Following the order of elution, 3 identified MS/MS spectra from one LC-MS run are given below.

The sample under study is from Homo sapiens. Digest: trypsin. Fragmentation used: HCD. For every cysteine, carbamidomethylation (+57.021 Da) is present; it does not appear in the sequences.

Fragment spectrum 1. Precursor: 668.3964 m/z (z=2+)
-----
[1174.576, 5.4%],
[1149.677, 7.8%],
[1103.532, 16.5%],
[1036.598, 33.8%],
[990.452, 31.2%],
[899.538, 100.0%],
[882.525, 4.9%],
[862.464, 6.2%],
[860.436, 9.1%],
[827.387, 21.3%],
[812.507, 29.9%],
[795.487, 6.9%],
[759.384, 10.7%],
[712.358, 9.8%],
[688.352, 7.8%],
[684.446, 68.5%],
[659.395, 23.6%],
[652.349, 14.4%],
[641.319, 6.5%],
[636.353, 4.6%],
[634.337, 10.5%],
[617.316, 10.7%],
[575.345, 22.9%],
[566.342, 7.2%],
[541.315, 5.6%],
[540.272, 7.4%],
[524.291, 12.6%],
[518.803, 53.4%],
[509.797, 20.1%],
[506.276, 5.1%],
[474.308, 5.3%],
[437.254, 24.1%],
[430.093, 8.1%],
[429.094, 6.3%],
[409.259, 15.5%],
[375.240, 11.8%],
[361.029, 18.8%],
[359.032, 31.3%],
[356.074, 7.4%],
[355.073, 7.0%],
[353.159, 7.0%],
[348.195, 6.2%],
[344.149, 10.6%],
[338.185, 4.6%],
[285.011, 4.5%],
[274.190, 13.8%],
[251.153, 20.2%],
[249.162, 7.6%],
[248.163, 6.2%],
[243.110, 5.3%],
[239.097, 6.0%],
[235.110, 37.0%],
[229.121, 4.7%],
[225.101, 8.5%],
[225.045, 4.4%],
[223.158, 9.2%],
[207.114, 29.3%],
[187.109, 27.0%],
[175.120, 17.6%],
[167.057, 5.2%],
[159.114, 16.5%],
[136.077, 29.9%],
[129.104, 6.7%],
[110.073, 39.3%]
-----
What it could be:
- SVLHSQPIVSIR (secure)
Mods: none; Chemical formula: C59H102N18O17; Precursor error: +8.4 ppm; Organism: Homo sapiens
Assignments: 110.07 is imm. H, 159.11 is a2, 175.12 is y1, 187.11 is b2, 223.16 is int. LH-CO, 225.10 is int. HS, 251.15 is int. LH, 338.19 is int. LHS, 353.16 is int. HSQ, 375.24 is y3, 409.26 is a4, 437.25 is b4, 474.31 is y4, 506.28 is b5-H2O, 509.80 is y9-H2O^2, 518.80 is y9^2, 524.29 is b5, 566.34 is y10-H2O^2, 575.35 is y10^2, 634.34 is b6-H2O, 652.35 is b6, 659.40 is precursor-H2O^2, 684.45 is y6, 812.51 is y7, 899.54 is y8, 1036.60 is y9, 1149.68 is y10

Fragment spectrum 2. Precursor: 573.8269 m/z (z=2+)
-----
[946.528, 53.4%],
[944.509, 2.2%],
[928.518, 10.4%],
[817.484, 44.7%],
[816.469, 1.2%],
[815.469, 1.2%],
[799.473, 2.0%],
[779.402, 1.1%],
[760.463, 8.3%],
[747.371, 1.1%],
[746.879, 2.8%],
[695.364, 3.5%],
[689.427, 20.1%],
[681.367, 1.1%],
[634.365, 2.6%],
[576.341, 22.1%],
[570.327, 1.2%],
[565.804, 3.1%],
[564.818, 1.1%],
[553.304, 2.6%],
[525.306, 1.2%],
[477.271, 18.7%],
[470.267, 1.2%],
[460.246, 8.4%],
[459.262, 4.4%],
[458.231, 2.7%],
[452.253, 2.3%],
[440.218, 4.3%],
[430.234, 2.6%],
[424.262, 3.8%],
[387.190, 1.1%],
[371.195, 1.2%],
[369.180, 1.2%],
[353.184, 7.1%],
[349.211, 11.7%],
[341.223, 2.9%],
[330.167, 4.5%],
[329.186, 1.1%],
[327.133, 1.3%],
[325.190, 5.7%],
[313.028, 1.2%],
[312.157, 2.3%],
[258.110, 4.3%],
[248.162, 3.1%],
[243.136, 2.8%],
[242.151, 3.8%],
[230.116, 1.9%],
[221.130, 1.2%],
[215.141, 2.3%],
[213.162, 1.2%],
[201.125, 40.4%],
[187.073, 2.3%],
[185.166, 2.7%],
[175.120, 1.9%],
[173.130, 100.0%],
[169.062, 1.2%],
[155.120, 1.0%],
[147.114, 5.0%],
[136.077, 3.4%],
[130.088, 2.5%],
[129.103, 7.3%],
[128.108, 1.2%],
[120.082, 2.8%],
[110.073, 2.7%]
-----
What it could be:
- SLEGALVQTTK (secure)
Mods: none; Chemical formula: C49H87N13O18; Precursor error: +8.8 ppm; Organism: Homo sapiens
Assignments: 129.10 is y1-H2O, 130.09 is y1-NH3, 147.11 is y1, 169.06 is int. EG-H2O, 173.13 is a2, 185.17 is int. LV-CO, 187.07 is int. EG, 201.13 is b2, 213.16 is int. LV, 215.14 is int. LE-CO, 230.12 is int. QT, 242.15 is int. GAL, 243.14 is int. LE, 248.16 is y2, 258.11 is int. EGA, 312.16 is b3-H2O, 329.19 is int. VQT, 330.17 is b3, 341.22 is int. LVQ, 349.21 is y3, 369.18 is b4-H2O, 371.20 is int. LEGA, 387.19 is b4, 430.23 is a5, 440.22 is b5-H2O, 458.23 is b5, 459.26 is y4-H2O, 460.25 is y4-NH3, 477.27 is y4, 553.30 is b6-H2O, 564.82 is precursor-H2O^2, 576.34 is y5, 689.43 is y6, 760.46 is y7, 799.47 is y8-H2O, 817.48 is y8, 928.52 is y9-H2O, 946.53 is y9

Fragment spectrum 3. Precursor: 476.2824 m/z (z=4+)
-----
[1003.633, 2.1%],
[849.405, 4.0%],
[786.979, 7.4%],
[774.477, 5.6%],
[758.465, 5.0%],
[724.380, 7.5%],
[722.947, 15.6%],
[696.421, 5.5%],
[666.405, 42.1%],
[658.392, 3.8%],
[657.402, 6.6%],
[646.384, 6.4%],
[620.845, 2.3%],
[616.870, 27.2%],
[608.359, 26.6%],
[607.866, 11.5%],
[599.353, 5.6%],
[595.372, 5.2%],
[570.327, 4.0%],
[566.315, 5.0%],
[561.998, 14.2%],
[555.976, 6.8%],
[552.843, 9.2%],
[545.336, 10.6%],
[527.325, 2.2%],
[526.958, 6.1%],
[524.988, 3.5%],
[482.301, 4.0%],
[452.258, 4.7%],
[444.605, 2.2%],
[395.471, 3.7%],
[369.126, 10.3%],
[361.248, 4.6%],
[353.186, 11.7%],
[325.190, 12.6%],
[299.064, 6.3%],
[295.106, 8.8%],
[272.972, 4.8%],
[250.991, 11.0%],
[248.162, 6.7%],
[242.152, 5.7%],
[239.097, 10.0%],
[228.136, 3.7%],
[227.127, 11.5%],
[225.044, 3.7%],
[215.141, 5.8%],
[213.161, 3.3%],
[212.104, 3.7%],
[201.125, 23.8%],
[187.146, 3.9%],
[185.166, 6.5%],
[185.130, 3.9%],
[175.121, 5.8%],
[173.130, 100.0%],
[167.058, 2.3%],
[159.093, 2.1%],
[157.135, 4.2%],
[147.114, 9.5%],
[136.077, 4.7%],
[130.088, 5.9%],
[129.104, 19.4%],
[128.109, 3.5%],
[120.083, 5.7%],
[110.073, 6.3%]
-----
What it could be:
- SLEGALVQTTKKTPSLTK (secure)
Mods: none; Chemical formula: C83H148N22O28; Precursor error: +9.0 ppm; Organism: Homo sapiens
Assignments: 129.10 is y1-H2O, 130.09 is y1-NH3, 147.11 is y1, 157.14 is int. AL-CO, 173.13 is a2, 185.13 is int. AL, 185.17 is int. LV-CO, 187.15 is int. LT-CO, 201.13 is b2, 213.16 is int. LV, 215.14 is int. LT, 228.14 is int. VQ, 242.15 is int. GAL, 248.16 is y2, 361.25 is y3, 444.61 is y12^3, 482.30 is y13^3, 524.99 is y15^3, 527.33 is y5-H2O, 545.34 is y5, 552.84 is y10^2, 607.87 is y11-H2O^2, 608.36 is y11-NH3^2, 616.87 is y11^2, 646.38 is y6, 657.40 is y12-H2O^2, 666.41 is y12^2, 722.95 is y13^2, 758.47 is y14^2, 774.48 is y7, 786.98 is y15^2, 1003.63 is y9